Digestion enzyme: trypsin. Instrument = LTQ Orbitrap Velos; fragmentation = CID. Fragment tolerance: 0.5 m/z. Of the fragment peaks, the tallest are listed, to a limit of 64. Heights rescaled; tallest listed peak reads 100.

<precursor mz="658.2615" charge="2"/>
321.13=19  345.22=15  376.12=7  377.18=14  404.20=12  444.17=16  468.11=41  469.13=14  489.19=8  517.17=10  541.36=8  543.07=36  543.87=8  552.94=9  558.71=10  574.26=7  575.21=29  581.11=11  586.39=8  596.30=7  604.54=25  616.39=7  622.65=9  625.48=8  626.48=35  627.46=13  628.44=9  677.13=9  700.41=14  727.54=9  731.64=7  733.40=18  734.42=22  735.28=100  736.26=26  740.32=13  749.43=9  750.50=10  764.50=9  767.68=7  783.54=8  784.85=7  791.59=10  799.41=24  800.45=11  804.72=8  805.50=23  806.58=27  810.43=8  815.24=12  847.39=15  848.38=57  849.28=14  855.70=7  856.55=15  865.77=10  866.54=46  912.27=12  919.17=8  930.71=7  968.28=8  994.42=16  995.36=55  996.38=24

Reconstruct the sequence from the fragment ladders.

The neutral mass calculated from the precursor m/z 658.2615 and charge 2+ is 1314.508 Da.

y series, C-terminal residue first, counted from water plus a proton (19.018):
y2 345.22: +326.20 = perhaps Y + Y
y3 444.17: +98.95 = V
y4 575.21: +131.04 = M
y5 735.28: +160.07 = C(+57.02)
y6 848.38: +113.10 = L/I
y7 995.36: +146.98 = F
Subtract the last y ion from the whole peptide (MH+): 320.16 = perhaps C(+57.02) + C(+57.02)

With a proton (1.007) as the starting point, the b ladder from the N-terminus reads:
b2 321.13: +320.12 = perhaps C(+57.02) + C(+57.02)
b3 468.11: +146.98 = F
b4 581.11: +113.00 = L/I

Putting the steps together: <gap 320.12>FLC[+57.0215]MV<gap 326.20>. This is not a full sequence. L is written for L/I.

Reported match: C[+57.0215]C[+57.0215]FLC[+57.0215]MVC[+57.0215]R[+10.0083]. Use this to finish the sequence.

C[+57.0215]C[+57.0215] weighs 320.061, for the gap of 320.12.
C[+57.0215]R[+10.0083] weighs 326.140, for the gap of 326.20.
Total: 1314.504 Da calculated, 1314.508 Da from the precursor.

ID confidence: 99%
Labelled peaks:
735.28 → y5
848.38 → y6
995.36 → y7
468.11 → b3
575.21 → y4
736.26 → y5 13C
996.38 → y7 13C
321.13 → b2
444.17 → y3
345.22 → y2
849.28 → y6 13C
469.13 → b3 13C
581.11 → b4